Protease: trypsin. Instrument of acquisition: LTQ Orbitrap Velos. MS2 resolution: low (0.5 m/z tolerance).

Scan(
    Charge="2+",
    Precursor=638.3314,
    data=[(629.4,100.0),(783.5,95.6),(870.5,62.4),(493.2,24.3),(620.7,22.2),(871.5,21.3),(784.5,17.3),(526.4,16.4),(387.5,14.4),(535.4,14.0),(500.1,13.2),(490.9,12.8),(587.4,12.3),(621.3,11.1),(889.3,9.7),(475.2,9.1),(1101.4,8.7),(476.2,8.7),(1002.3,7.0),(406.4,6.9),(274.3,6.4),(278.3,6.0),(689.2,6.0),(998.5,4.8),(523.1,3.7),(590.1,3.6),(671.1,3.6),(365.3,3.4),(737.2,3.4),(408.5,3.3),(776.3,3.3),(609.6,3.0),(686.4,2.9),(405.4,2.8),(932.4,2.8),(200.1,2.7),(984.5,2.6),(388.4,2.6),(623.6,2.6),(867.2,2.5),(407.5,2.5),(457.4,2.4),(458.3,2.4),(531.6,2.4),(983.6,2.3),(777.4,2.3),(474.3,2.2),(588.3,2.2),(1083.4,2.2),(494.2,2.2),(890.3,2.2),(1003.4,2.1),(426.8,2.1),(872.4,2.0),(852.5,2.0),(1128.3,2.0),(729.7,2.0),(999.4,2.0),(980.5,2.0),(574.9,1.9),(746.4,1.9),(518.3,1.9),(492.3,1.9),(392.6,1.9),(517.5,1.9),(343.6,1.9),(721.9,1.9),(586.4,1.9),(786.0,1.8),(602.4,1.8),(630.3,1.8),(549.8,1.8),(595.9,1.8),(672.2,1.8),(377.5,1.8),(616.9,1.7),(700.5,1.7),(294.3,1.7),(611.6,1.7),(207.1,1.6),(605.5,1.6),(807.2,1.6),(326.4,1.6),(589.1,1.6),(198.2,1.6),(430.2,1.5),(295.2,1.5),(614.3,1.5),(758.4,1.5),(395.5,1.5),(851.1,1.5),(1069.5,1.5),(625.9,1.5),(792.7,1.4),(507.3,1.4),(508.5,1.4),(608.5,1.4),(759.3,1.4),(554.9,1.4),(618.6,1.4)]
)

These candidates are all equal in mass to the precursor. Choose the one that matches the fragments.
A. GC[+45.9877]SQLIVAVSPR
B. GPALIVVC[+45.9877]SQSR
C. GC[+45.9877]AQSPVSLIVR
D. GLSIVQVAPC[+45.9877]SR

C, sequence GC[+45.9877]AQSPVSLIVR. Matched b and y ions stand at 7 for A, 3 for B, 23 for C and 3 for D.

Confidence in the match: very high
Assigned peaks: y2 = 274.3 | y3 = 387.5 | y3 isotope = 388.4 | b5-H2O = 475.2 | y9-H2O 2+ = 490.9 | b5 = 493.2 | b5 isotope = 494.2 | y9 2+ or y4 = 500.1 | y10-H2O 2+ = 526.4 | y10 2+ = 535.4 | y5 = 587.4 | y5 isotope = 588.3 | b6 = 590.1 | p-H2O 2+ = 629.4 | b7-H2O = 671.1 | y6 = 686.4 | b7 = 689.2 | b8 = 776.3 | y7 = 783.5 | y7 isotope = 784.5 | y8-H2O = 852.5 | y8 = 870.5 | y8 isotope = 871.5 | b9 = 889.3 | b9 isotope = 890.3 | b10-H2O = 984.5 | y9 = 998.5 | y9 isotope = 999.4 | b10 = 1002.3 | b10 isotope = 1003.4 | b11-H2O = 1083.4 | b11 = 1101.4